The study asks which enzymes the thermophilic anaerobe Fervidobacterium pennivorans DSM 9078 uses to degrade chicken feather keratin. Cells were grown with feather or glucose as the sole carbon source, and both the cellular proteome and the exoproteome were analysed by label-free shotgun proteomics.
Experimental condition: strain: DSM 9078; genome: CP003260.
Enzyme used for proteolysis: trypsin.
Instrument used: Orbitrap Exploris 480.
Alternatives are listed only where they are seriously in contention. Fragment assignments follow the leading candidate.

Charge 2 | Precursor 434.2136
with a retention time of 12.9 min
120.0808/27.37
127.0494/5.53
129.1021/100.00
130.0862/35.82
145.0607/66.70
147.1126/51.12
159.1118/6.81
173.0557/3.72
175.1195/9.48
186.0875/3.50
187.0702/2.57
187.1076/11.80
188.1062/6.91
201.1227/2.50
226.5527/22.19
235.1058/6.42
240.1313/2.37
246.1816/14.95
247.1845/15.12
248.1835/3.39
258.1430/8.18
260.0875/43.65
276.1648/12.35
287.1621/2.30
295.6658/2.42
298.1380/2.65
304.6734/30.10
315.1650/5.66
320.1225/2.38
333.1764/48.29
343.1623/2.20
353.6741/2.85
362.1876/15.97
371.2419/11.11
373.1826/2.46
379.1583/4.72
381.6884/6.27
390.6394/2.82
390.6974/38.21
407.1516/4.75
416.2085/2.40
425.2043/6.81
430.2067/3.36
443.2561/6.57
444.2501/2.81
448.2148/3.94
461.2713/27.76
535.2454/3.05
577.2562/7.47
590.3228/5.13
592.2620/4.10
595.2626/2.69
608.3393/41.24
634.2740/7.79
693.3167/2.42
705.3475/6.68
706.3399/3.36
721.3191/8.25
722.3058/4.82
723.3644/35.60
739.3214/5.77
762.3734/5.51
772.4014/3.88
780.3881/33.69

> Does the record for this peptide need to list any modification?
No, none to report.

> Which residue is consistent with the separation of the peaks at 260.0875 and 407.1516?
It works out to 147.0641, which fits phenylalanine (F) (residue mass 147.0684).

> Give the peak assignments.
- y1, 147.11
- y3, 333.18
- y4, 461.27
- y5, 608.34
- y5²⁺, 304.67
- y6, 723.36
- y6²⁺, 362.19
- y7, 780.39
- y7²⁺, 390.70
- b2, 145.06
- b3, 260.09
- b4, 407.15
- b5, 535.25
- b7, 721.32
- y1-H2O, 129.10
- y1-NH3, 130.09
- y2-H2O, 258.14
- y3-H2O, 315.17
- y4-H2O, 443.26
- y5-H2O²⁺, 295.67
- y6-NH3, 706.34
- y6-NH3²⁺, 353.67
- y7-H2O, 762.37
- y7-H2O²⁺, 381.69
- b2-H2O, 127.05
- a4, 379.16
- a7, 693.32
- precursor-H2O²⁺, 425.20
- internal-GD, 173.06
- internal-GE, 187.07
- internal-GDF, 320.12
- imm. F, 120.08

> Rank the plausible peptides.
SGDFKGEK
Estimated confidence: very strong